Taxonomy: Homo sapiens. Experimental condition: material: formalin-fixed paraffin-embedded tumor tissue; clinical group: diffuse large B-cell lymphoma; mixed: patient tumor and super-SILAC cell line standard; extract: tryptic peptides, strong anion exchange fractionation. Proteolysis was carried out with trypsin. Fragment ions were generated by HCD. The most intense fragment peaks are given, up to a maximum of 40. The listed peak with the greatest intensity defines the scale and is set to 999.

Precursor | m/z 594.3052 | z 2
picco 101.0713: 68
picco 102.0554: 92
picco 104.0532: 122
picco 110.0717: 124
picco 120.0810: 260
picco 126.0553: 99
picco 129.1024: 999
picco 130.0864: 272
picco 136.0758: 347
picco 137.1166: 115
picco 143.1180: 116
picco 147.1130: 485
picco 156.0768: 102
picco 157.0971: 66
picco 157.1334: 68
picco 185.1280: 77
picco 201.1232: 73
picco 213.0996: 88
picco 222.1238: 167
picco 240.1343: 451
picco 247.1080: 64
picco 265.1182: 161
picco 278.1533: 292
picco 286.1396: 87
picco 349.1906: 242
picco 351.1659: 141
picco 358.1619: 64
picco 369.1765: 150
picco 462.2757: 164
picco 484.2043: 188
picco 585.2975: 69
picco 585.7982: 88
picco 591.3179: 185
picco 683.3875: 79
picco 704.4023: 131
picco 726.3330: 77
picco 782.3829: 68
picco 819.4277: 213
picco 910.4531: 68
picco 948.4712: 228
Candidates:
1. [-17.0265]-QKEDLELAMK 0.99
Mass error: +4.6 ppm
Matched intensity: 73%
Cleavages seen: 8 of 9
Measured neutral mass: 1186.596 Da
Order not shown by the fragments: Q1-K2
Marked peaks:
picco 101.0713: 68 = immonium Q
picco 102.0554: 92 = immonium E
picco 104.0532: 122 = immonium M
picco 110.0717: 124 = ?
picco 120.0810: 260 = ?
picco 126.0553: 99 = ?
picco 129.1024: 999 = y1-H2O
picco 130.0864: 272 = y1-NH3
picco 136.0758: 347 = ?
picco 137.1166: 115 = ?
picco 143.1180: 116 = ?
picco 147.1130: 485 = y1
picco 156.0768: 102 = ?
picco 157.0971: 66 = ?
picco 157.1334: 68 = LA-CO internal
picco 185.1280: 77 = LA internal
picco 201.1232: 73 = ?
picco 213.0996: 88 = ?
picco 222.1238: 167 = b2-H2O
picco 240.1343: 451 = b2
picco 247.1080: 64 = ?
picco 265.1182: 161 = ?
picco 278.1533: 292 = y2
picco 286.1396: 87 = ?
picco 349.1906: 242 = y3
picco 351.1659: 141 = b3-H2O
picco 358.1619: 64 = EDL internal
picco 369.1765: 150 = b3
picco 462.2757: 164 = y4
picco 484.2043: 188 = b4
picco 585.2975: 69 = precursor-H2O 2+
picco 585.7982: 88 = precursor-H2O 2+ 13C
picco 591.3179: 185 = y5
picco 683.3875: 79 = ?
picco 704.4023: 131 = y6
picco 726.3330: 77 = b6
picco 782.3829: 68 = ?
picco 819.4277: 213 = y7
picco 910.4531: 68 = b8
picco 948.4712: 228 = y8